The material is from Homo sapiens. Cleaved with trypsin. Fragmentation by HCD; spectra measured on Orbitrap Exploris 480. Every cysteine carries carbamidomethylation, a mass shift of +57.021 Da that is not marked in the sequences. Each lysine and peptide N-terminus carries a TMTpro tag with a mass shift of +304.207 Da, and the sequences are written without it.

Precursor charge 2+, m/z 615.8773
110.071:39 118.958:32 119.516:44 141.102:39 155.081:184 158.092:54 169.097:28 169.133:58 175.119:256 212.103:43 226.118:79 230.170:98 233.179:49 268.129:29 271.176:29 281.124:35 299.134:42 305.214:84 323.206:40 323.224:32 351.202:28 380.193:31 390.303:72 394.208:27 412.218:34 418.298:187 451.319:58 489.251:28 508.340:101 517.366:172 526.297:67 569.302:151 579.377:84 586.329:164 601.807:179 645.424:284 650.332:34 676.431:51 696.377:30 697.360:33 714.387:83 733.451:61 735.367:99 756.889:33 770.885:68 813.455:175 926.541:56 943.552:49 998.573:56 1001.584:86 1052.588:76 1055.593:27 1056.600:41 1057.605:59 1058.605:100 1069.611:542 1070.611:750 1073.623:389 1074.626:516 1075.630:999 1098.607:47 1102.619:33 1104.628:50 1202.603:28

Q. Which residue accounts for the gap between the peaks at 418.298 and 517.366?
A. A difference of 99.068 is observed; it matches valine (V), residue mass 99.068.

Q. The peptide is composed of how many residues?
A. A total of 9 residues.

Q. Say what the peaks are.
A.
| m/z | ion |
|---|---|
| 158.092 | y1-17 |
| 175.119 | y1 |
| 212.103 | int(PGG) |
| 271.176 | y2-17 |
| 299.134 | int(PGGS) |
| 305.214 | whole tag |
| 390.303 | a1 |
| 412.218 | int(PGGSL) |
| 418.298 | b1 |
| 517.366 | b2 |
| 569.302 | y6-17 |
| 586.329 | y6 |
| 645.424 | b3 |
| 696.377 | y7-18 |
| 697.360 | y7-17 |
| 714.387 | y7 |
| 813.455 | y8 |
| 943.552 | b7 |

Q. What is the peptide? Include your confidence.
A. LVQPGGSLR
ID confidence: firm, 99%

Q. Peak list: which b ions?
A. b1, b2, b3 and b7.

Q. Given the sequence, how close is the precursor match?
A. The deviation from the calculated m/z of 615.8781 is -1.3 ppm.